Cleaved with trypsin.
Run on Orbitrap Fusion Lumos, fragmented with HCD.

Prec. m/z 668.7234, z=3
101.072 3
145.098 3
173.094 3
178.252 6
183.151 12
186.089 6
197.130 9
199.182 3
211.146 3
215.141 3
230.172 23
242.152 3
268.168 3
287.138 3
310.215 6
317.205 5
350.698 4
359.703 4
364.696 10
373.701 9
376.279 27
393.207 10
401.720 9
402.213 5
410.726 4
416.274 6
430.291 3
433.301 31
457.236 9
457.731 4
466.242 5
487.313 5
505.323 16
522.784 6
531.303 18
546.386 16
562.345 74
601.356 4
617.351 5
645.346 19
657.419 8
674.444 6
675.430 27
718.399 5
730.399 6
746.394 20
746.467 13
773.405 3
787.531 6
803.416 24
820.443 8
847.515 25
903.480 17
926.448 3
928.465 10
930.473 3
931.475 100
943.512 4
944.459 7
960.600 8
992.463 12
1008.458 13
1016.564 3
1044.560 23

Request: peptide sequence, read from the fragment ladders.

Neutral precursor mass: 2003.148 Da, from m/z 668.7234 at charge 3+.

y series, C-terminal end first, starting from the mass of water plus a proton (19.018):
y1 376.279: +357.261 = K(+229.16)
y2 505.323: +129.044 = E
y3 562.345: +57.022 = G
y4 675.430: +113.085 = L/I
y5 746.467: +71.037 = A
y6 847.515: +101.048 = T
y7 960.600: +113.085 = L/I
Spacing between the final y ion and MH+: 1043.56 = a gap that this step does not resolve

b series, reading in from the N-terminus, initial value a proton (1.007):
b1 317.205: +316.198 = S with the terminal +229.16
b2 416.274: +99.069 = V
b3 531.303: +115.029 = D
b4 645.346: +114.043 = N
b5 746.394: +101.048 = T
b6 803.416: +57.022 = G
b7 931.475: +128.059 = Q
b8 1044.560: +113.085 = L/I

Peptide matched to the spectrum: [TMT6plex]-SVDNTGQIITALGEK[TMT6plex], computed mass 2003.130 Da. The ladders do not distinguish L from I.

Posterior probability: 99%
Identified fragments: {"b(7)": 931.48, "y(3)": 562.35, "y(4)": 675.43, "y(1)": 376.28, "y(6)": 847.52, "b(6)": 803.42, "b(8)": 1044.56, "intact tag": 230.17, "b(5)": 746.39, "b(4)": 645.35, "b(3)": 531.30, "a(7)": 903.48, "y(2)": 505.32, "y(5)": 746.47, "IT-H2O internal": 197.13, "y(4)-H2O": 657.42, "y(7)": 960.60, "GQ internal": 186.09, "b(2)": 416.27, "a(5)": 718.40, "a(4)": 617.35, "b(1)": 317.21, "y(2)-H2O": 487.31, "IT internal": 215.14, "TGQ internal": 287.14, "a(8)": 1016.56, "imm(Q)": 101.07, "TA-CO internal": 145.10, "QI internal": 242.15, "TA internal": 173.09}